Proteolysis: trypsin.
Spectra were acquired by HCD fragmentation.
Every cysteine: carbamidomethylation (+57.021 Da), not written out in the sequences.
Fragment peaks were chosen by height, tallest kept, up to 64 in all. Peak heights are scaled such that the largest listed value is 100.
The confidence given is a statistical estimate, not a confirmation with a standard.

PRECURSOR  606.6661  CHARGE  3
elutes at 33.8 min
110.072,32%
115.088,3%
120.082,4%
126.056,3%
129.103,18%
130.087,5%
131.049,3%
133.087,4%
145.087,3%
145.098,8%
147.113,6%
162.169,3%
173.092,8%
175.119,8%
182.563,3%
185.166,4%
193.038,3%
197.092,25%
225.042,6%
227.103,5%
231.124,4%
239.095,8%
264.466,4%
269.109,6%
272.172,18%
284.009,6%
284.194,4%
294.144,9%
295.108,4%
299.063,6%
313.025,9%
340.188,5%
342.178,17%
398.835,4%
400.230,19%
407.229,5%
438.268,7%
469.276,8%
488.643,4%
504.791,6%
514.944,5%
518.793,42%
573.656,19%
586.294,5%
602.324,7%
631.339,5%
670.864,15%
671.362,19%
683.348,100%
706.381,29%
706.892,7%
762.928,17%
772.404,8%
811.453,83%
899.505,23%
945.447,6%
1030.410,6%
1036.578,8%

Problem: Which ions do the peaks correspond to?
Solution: y1 +R at 175.119, y2 +P at 272.172, y4 +AG at 400.230, y6 +GE at 586.294, y7 +P at 683.348, y7^2 at 342.178, y13^2 at 670.864, y14^2 +A at 706.381, y15^2 +L at 762.928, y16^2 +P at 811.453, y17^3 +P at 573.656, b2 +[+42.0106]-GP at 197.092, b3 +P at 294.144, b4 +L at 407.229, b9 at 899.505, b10 +H at 1036.578, b10^2 at 518.793, Imm-H at 110.072, y13^2 13C at 671.362

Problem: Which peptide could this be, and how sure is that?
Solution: [+42.0106]-GPPLAPRPAHVPGEAGPR
Probability: 0.99
Runners-up: nothing close